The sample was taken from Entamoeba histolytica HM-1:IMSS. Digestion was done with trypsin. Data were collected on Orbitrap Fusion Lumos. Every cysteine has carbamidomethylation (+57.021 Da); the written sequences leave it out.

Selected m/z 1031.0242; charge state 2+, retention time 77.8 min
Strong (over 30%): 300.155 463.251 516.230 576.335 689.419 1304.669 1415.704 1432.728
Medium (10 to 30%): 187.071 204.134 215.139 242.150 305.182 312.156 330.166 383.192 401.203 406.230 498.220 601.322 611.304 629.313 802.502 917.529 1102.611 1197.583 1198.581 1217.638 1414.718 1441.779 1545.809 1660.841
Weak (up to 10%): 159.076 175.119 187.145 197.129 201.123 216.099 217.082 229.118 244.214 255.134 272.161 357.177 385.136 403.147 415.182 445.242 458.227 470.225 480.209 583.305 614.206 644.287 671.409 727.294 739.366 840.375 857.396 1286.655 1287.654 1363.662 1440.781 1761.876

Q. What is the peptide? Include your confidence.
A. GEITDIQSDANDILLGTTGK - near certain, 99%

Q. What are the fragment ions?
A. 1304.669 -> y13+, 463.251 -> y5+, 1432.728 -> y14+, 689.419 -> y7+, 516.230 -> b5+, 1415.704 -> y14-NH3+, 576.335 -> y6+, 300.155 -> b3+, 498.220 -> b5-H2O+, 1217.638 -> y12+, 187.071 -> b2+, 401.203 -> b4+, 330.166 -> internal-ITD, 1102.611 -> y11+, 1545.809 -> y15+, 629.313 -> b6+, 305.182 -> y3+, 312.156 -> internal-ITD-H2O, 1414.718 -> y14-H2O+, 215.139 -> internal-IT, 802.502 -> y8+, 611.304 -> b6-H2O+, 406.230 -> y4+, 383.192 -> b4-H2O+, 917.529 -> y9+, 1660.841 -> y16+, 204.134 -> y2+, 601.322 -> a6+, 242.150 -> internal-IQ, 272.161 -> a3+, 1287.654 -> y13-NH3+, 197.129 -> internal-IT-H2O, 201.123 -> internal-DI-CO, 1286.655 -> y13-H2O+, 217.082 -> internal-TD, 159.076 -> a2+, 187.145 -> internal-IT-CO, 1761.876 -> y17+, 458.227 -> internal-TDIQ, 229.118 -> internal-DI, 739.366 -> b7-H2O+, 445.242 -> y5-H2O+, 357.177 -> internal-DIQ, 671.409 -> y7-H2O+, 216.099 -> internal-QS

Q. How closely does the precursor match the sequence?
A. The expected m/z is 1031.0209, making the error +3.2 ppm.

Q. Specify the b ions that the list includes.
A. b2, b3, b4, b5 and b6.